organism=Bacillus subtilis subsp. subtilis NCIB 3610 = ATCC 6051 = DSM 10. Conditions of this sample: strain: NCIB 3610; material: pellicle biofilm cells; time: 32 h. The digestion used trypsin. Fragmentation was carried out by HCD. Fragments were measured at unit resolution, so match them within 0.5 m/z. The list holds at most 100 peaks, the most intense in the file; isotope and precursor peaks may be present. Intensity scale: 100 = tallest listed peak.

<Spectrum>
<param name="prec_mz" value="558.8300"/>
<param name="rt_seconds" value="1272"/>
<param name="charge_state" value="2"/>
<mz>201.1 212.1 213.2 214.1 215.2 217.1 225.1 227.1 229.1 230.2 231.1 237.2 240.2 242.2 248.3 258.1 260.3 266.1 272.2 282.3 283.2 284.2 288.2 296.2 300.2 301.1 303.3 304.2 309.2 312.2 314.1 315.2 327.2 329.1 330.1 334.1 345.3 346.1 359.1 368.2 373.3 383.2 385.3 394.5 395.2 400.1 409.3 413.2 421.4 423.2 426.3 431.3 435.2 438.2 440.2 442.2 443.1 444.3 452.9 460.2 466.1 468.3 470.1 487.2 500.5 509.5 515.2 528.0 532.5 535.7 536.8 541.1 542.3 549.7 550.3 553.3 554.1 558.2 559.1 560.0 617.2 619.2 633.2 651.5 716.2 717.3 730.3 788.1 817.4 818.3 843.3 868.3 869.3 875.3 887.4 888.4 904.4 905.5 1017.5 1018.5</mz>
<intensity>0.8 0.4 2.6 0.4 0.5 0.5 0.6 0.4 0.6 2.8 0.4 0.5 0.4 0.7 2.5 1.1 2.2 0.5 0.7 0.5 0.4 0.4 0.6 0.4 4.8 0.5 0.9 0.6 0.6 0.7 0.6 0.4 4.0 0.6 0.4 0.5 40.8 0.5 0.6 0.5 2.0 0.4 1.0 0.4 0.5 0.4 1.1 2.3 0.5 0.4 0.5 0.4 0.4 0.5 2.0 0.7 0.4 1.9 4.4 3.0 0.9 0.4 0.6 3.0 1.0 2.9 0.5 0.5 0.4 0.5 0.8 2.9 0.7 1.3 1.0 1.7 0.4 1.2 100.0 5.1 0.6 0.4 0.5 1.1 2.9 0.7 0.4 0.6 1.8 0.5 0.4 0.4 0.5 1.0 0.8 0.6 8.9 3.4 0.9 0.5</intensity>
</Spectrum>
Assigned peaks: 440.2 -> y_3+ | 553.3 -> y_4+ | 817.4 -> y_6+ | 409.3 -> y_6++ | 904.4 -> y_7+ | 452.9 -> y_7++ | 1017.5 -> y_8+ | 213.2 -> b_2+ | 300.2 -> b_3+ | 373.3 -> a_4+ | 549.7 -> precursor-H2O++ | 554.1 -> y_4+ iso1 | 818.3 -> y_6+ iso1 | 905.5 -> y_7+ iso1 | 1018.5 -> y_8+ iso1
Top hit: VLSTYLHKR
Estimated confidence: near certain
Chemical formula: C51H85N15O13
Calculated monoisotopic mass: 1115.6451 Da
Bonds covered: 5 of 8
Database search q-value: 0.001
Residues the ladder does not order: T4-Y5, H7-R9